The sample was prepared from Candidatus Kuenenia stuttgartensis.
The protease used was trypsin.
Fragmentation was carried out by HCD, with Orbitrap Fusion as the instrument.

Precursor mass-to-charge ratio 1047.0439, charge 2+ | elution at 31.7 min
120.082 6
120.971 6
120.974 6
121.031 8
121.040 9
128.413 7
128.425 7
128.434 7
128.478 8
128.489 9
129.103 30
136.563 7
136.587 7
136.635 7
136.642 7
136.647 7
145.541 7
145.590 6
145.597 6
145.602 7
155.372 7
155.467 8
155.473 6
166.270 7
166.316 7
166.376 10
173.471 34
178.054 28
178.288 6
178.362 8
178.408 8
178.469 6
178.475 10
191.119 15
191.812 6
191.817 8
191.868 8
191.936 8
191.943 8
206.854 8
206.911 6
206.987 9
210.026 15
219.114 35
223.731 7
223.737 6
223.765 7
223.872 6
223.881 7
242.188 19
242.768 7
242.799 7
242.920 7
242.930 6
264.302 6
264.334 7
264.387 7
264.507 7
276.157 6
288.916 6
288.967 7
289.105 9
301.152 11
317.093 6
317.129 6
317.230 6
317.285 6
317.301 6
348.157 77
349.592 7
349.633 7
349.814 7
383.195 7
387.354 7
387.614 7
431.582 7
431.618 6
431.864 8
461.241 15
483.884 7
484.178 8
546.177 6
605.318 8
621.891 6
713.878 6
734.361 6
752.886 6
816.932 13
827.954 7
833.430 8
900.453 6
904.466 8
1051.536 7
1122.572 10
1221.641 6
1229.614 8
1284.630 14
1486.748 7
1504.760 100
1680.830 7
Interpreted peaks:
y14 1504.760
b3 348.157
b2 219.114
y1-H2O 129.103
a2 191.119
b4 461.241
y15²⁺ 816.932
y10 1122.572
y5 605.318
y8 904.466
y7 833.430
y9 1051.536
internal PGEV 383.195
y14-H2O 1486.748
y6 734.361
imm(F) 120.082
y11 1221.641
y2 276.157
y14²⁺ 752.886
Best hit: AFELKPGEVAFAVETLDEK
How sure: 0.99
Theoretical neutral mass: 2092.0728 Da | Precursor mass error: +0.2 ppm | Explained intensity: 36% | Cleavages seen: 12 of 18 | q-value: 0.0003 | From protein: Peptidyl-prolyl cis-trans isomerase ppiD (ppiD, Q1Q206) | Position in protein: 508-526 | Stretches of unproven order: A1-F2, P6-E8, T15-D17, E18-K19